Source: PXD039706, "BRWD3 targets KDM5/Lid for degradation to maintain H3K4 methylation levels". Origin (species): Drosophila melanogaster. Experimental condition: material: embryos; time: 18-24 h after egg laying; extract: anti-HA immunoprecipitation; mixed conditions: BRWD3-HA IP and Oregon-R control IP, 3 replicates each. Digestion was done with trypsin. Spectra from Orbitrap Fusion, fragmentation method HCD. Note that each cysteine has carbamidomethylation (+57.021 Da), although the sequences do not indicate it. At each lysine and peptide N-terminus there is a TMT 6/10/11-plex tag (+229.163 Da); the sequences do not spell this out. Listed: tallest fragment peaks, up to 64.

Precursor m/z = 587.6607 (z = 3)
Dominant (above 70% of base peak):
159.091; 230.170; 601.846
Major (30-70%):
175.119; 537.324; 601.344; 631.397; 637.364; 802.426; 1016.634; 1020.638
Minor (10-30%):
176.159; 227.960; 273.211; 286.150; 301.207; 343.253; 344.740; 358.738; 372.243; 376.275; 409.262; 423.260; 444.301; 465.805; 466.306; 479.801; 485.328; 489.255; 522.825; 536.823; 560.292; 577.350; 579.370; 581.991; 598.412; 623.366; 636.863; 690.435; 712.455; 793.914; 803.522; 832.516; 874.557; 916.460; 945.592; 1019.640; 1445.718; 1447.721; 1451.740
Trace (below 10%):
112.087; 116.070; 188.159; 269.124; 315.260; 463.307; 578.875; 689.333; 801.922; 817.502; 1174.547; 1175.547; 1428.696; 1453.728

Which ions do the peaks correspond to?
[(175.119, "y1 +R"), (489.255, "y3 +WQ"), (560.292, "y4 +A"), (689.333, "y5 +E"), (916.460, "y7 +LN"), (1174.547, "y9 +EE"), (358.738, "b2^2+ +KE"), (423.260, "b3^2+ +E"), (479.801, "b4^2+ +L"), (536.823, "b5^2+ +N"), (601.344, "b6^2+ +E"), (636.863, "b7^2+ +A"), (286.150, "y2-17"), (112.087, "Imm-R-17"), (159.091, "Imm-W"), (230.170, "tag ion"), (601.846, "b6^2+ isotope"), (1175.547, "y9 isotope")]

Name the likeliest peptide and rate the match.
KEELNEAWQR
Assignment confidence: almost certain